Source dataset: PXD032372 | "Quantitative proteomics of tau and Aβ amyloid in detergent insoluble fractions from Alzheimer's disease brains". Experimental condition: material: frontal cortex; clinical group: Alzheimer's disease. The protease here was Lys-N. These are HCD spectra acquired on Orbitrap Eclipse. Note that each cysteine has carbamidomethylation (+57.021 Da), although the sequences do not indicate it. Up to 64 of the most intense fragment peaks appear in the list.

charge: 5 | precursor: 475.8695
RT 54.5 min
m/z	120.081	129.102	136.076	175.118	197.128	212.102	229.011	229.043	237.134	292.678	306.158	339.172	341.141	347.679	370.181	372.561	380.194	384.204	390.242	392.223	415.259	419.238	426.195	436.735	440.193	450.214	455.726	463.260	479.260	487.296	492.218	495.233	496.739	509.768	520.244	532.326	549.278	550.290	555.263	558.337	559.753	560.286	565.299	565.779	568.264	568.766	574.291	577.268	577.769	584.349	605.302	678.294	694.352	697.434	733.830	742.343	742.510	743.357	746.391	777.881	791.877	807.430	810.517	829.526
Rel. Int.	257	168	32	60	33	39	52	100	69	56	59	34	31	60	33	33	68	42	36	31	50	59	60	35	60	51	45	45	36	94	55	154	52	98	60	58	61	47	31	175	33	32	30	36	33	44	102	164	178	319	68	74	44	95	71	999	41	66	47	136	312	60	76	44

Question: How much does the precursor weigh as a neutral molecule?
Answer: Applying (m/z − 1.00728) × 5 yields 2374.311 Da.

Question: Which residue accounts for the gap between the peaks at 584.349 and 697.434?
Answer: It works out to 113.085, which fits leucine or isoleucine (L/I) (residue mass 113.084).

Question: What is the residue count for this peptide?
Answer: 21 residues in total.

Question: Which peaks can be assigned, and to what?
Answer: y1 at 175.118, y5 2+ at 292.678, int(PAH) at 306.158, b6 2+ at 347.679, y10 3+ at 372.561, int(HEL) at 380.194, y3 at 390.242, int(LPAH) at 419.238, y4 at 487.296, b9 2+ at 509.768, int(PAHLL) at 532.326, y10 2+ at 558.337, b5 at 565.299, b10-NH3 2+ at 565.779, b10 2+ at 574.291, y5 at 584.349, b6 at 694.352, y6 at 697.434, b7 at 807.430, y7 at 810.517

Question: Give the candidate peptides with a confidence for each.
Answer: KLEGHELPNELPAHLLPPSKR (confidence 99%)

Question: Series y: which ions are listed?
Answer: y1, y3, y4, y5, y6, y7 and y10.

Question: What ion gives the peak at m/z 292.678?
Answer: The peak at m/z 292.678 is the ion y5 2+, which here means the last 5 residues (PPSKR), charge 2+.

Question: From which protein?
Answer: EH domain-containing protein 3 (EHD3, Q9NZN3), residues 511 to 531.